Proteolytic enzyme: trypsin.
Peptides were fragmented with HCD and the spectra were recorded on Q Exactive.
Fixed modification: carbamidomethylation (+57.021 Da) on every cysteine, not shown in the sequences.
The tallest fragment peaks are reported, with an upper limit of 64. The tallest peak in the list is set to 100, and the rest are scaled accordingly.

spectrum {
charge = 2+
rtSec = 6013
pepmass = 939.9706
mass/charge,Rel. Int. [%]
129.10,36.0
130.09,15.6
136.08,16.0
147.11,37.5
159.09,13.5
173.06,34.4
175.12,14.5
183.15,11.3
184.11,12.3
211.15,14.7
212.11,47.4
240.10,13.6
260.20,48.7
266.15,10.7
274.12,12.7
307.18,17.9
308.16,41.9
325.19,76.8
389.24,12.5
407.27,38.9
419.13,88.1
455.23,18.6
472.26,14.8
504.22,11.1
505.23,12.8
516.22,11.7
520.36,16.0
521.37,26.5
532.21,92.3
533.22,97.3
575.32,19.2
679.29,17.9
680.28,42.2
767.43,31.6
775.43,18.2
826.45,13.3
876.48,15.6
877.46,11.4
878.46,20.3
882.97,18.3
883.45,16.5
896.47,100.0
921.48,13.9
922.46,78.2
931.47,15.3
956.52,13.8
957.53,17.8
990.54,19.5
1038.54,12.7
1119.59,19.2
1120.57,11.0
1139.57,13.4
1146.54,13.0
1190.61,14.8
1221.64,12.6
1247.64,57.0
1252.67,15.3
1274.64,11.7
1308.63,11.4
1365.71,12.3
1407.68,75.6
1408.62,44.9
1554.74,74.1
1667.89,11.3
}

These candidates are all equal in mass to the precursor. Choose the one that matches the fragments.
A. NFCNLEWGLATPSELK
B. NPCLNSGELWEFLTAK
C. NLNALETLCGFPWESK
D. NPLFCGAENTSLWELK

Final answer: D, NPLFCGAENTSLWELK.

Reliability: 0.99
Matched peaks: y1 = 147.11, y2 = 260.20, y3 = 389.24, y4 = 575.32, y6 = 775.43, y7 = 876.48, y8 = 990.54, y9 = 1119.59, y10 = 1190.61, y11 = 1247.64, y12 = 1407.68, y13 = 1554.74, b2 = 212.11, b3 = 325.19, b4 = 472.26, y1-H2O = 129.10, y1-NH3 = 130.09, b3-H2O = 307.18, b3-NH3 = 308.16, b4-NH3 = 455.23, a2 = 184.11, imm. W = 159.09